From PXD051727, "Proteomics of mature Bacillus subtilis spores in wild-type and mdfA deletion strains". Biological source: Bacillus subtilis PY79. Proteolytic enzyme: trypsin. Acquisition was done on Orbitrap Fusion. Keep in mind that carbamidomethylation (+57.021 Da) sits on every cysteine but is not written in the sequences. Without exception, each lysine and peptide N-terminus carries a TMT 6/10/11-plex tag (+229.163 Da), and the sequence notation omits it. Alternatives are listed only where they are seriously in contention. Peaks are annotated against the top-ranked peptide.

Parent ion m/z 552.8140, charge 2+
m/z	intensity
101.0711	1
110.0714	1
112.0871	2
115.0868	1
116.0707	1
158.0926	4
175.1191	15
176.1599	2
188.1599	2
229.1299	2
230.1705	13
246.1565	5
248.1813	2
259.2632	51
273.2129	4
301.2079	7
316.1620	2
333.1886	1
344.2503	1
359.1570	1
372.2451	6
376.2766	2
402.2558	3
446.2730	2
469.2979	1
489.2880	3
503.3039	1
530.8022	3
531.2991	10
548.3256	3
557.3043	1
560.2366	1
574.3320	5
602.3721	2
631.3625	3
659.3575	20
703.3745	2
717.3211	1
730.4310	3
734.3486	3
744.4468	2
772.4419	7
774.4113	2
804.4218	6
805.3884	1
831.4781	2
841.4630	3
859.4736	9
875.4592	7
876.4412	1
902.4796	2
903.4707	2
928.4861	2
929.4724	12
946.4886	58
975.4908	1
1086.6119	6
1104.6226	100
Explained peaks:
175.1191	y1 +R
246.1565	y2 +A
333.1886	y3 +S
446.2730	y4 +L
574.3320	y5 +Q
703.3745	y6 +E
804.4218	y7 +T
301.2079	b1 +A
402.2558	b2 +T
531.2991	b3 +E
659.3575	b4 +Q
772.4419	b5 +L
859.4736	b6 +S
158.0926	y1-NH3
229.1299	y2-NH3
316.1620	y3-NH3
557.3043	y5-NH3
841.4630	b6-H2O
273.2129	a1
503.3039	a3
631.3625	a4
744.4468	a5
831.4781	a6
1104.6226	parent
359.1570	int TEQ
101.0711	Imm-Q
112.0871	Imm-R-NH3
230.1705	cleaved tag
ID: ATEQLSAR
Est. probability: 0.99
Not ruled out: n/a
Modified residues: only the fixed ones | Chemical formula: C43[13C]4H82N13[15N]O16 | Matched intensity: 56% | Bonds covered: 7 of 7 | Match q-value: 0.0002 | Source protein: Glucokinase (glcK, P54495) | Species: Bacillus subtilis | Observed mass: 1103.613 Da | Order not fixed by the main ion series: none